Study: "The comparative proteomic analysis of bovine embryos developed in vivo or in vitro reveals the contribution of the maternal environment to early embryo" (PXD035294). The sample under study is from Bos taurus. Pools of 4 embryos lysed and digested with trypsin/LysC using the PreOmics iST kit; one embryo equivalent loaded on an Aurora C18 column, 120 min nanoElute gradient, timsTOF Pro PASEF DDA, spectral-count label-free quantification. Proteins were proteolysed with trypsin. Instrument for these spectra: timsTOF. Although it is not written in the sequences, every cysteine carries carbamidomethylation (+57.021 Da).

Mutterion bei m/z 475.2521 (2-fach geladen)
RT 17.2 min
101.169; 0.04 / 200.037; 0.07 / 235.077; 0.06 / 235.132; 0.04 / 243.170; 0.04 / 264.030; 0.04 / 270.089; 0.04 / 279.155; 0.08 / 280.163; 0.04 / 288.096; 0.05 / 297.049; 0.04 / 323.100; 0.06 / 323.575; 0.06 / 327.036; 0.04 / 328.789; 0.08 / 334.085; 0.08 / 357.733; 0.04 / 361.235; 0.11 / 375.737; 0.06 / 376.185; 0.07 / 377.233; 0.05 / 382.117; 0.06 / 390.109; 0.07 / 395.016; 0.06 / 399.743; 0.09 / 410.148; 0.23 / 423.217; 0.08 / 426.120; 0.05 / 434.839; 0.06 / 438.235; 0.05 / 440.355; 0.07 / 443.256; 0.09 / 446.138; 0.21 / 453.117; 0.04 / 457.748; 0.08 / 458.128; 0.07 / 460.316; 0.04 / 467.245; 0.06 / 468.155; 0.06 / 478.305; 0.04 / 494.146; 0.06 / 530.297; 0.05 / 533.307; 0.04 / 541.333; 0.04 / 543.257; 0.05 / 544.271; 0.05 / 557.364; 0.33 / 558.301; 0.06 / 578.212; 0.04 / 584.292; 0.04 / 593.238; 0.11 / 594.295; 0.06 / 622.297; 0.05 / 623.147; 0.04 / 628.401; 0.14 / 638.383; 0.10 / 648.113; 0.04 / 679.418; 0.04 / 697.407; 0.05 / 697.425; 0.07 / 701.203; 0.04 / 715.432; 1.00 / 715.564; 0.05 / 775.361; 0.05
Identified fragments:
| m/z | ion |
|---|---|
| 460.32 | y4 |
| 557.36 | y5 +P |
| 628.40 | y6 +A |
| 715.43 | y7 +S |
| 235.08 | b2 +SM[Oxidation] |
| 243.17 | y2-NH3 |
| 697.43 | y7-H2O |
| 443.26 | p-CH4SO²⁺ |
Top candidate: SM[Oxidation]SAPVTLK, 0.98
Mods: oxidation on M2 | Formula: C40H72N10O14S | Monoisotopic mass: 948.4950 Da | Cleavages seen: 4 of 8 | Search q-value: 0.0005 | Source protein: Acyl-coenzyme A thioesterase 9, mitochondrial (ACOT9, Q3SWX2) | Taxon: Bos taurus | Precursor neutral mass: 948.490 Da | Residues the ladder does not order: S1-M2, V6-K9